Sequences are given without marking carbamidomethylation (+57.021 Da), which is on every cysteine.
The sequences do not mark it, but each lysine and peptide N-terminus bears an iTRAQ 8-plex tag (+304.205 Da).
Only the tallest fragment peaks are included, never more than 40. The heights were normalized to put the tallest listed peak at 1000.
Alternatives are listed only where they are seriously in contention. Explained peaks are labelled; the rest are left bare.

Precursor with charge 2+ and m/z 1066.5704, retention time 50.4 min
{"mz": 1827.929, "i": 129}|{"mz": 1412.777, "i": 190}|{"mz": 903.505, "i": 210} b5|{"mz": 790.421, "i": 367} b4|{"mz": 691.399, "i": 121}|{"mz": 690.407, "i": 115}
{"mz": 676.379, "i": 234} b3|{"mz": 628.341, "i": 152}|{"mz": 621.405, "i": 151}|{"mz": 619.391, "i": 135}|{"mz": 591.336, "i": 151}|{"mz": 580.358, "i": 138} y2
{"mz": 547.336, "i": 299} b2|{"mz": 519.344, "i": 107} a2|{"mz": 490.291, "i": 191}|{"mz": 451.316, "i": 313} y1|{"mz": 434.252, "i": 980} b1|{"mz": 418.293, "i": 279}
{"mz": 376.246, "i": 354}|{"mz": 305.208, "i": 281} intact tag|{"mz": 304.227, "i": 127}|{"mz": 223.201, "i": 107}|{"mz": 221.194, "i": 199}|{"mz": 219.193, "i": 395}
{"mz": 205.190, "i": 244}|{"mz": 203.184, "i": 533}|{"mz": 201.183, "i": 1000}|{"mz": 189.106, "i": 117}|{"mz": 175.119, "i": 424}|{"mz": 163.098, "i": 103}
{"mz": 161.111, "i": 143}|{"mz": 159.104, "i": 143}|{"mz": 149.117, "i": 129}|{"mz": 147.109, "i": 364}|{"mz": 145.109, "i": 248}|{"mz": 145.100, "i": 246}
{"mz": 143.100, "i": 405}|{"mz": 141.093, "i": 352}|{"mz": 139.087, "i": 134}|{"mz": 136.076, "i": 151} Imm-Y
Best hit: EIENLTQQYEEK (firm, 99%)
Formula: C79[13C]14H150N22[15N]2O32
Calculated monoisotopic mass: 2131.1258 Da
Mass error: +0.2 ppm
Cleavages seen: 7 of 11
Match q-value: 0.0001
Protein: Myosin-11 (MYH11, P35749)
Location: 1400-1411
Protein's organism: Homo sapiens
Measured neutral mass: 2131.126 Da
Residues the ladder does not order: T6-E10

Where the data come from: Origin (species): Homo sapiens. Sample conditions: material: uterosacral ligament connective tissue. The digesting enzyme was trypsin. Acquisition was done on Q Exactive.